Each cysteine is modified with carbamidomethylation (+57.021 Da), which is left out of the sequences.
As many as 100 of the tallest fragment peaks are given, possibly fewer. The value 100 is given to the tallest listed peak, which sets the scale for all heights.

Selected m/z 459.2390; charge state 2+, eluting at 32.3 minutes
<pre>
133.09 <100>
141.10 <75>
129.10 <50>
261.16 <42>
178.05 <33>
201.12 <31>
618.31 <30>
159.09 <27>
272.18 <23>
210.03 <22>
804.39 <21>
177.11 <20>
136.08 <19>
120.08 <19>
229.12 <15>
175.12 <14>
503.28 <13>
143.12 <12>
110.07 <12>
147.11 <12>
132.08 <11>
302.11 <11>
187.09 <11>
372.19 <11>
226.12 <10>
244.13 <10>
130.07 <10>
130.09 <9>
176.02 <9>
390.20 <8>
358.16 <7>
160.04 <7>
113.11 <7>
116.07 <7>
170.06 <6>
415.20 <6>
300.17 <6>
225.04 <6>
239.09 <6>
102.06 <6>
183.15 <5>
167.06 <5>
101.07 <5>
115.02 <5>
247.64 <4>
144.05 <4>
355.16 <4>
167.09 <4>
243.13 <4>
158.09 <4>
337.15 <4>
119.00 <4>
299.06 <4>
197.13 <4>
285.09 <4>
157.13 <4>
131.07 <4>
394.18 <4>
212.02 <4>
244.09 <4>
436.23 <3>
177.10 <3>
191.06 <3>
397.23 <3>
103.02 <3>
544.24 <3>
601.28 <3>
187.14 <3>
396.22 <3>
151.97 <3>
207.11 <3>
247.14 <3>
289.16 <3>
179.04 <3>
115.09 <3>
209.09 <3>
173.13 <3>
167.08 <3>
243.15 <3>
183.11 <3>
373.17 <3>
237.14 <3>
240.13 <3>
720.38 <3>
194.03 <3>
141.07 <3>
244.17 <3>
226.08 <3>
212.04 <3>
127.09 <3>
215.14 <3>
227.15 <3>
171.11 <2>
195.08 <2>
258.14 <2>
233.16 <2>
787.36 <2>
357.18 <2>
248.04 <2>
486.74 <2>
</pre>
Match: IWDLENK 99%
Modifications: none
Explained intensity: 32%
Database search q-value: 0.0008
Observed mass: 916.463 Da
Residues whose order the peaks leave open: none
Assignments:
147.11	y1 +K
261.16	y2 +N
390.20	y3 +E
503.28	y4 +L
618.31	y5 +D
804.39	y6 +W
300.17	b2 +IW
415.20	b3 +D
129.10	y1-H2O
130.09	y1-NH3
243.15	y2-H2O
244.13	y2-NH3
372.19	y3-H2O
373.17	y3-NH3
601.28	y5-NH3
787.36	y6-NH3
394.18	y6-NH3(2+)
272.18	a2
357.18	LEN internal
358.16	DLE internal
544.24	WDLE internal
102.06	imm. E
159.09	imm. W

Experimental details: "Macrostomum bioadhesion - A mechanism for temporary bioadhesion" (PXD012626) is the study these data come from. Derived from Macrostomum lignano. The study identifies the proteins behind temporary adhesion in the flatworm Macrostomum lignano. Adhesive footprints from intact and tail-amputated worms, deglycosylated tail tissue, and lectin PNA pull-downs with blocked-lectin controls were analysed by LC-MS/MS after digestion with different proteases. Recorded for this sample: strain: DV1; material: adhesive footprints. The peptides result from digestion with trypsin. Peptides were fragmented with HCD and the spectra were recorded on Q Exactive.